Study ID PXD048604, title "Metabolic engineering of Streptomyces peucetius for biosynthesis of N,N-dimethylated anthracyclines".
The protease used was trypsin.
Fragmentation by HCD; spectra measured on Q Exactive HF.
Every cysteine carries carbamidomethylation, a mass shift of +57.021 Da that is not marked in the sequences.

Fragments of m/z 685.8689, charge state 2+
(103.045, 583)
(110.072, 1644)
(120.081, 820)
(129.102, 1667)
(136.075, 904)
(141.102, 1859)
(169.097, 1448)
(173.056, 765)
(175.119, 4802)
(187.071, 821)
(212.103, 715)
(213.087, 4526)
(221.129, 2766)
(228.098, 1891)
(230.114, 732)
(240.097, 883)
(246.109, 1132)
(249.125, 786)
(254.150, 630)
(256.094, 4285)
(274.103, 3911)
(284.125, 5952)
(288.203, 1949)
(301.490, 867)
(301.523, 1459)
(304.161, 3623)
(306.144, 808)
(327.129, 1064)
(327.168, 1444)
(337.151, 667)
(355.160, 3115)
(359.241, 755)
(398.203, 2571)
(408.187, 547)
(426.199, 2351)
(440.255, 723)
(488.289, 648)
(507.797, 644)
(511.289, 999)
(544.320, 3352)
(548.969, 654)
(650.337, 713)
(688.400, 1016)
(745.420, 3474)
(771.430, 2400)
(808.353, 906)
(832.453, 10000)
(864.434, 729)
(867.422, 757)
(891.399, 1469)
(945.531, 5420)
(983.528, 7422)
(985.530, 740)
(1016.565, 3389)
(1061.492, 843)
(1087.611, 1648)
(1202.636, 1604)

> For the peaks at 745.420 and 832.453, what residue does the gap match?
A residue mass of 87.032, that of serine (S), matches the observed gap of 87.033.

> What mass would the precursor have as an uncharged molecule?
Take the m/z, subtract 1.00728, multiply what remains by 2, and you get 1369.723 Da.

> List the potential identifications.
APDAALSGTVEALR - confident

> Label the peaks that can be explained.
141.102 a2, 169.097 b2, 175.119 y1, 187.071 internal DA, 213.087 internal PD, 228.098 internal SGT-H2O, 246.109 internal SGT, 284.125 b3, 288.203 y2, 327.168 a4, 337.151 b4-H2O, 355.160 b4, 359.241 y3, 398.203 a5, 408.187 b5-H2O, 426.199 b5, 688.400 y6, 745.420 y7, 832.453 y8, 945.531 y9, 1016.565 y10, 1087.611 y11, 1202.636 y12

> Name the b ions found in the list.
b2, b3, b4 and b5.

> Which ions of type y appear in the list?
y1, y2, y3, y6, y7, y8, y9, y10, y11 and y12.

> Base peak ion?
The annotation at m/z 832.453 is y8, which stands for the last 8 residues (SGTVEALR), charge 1+.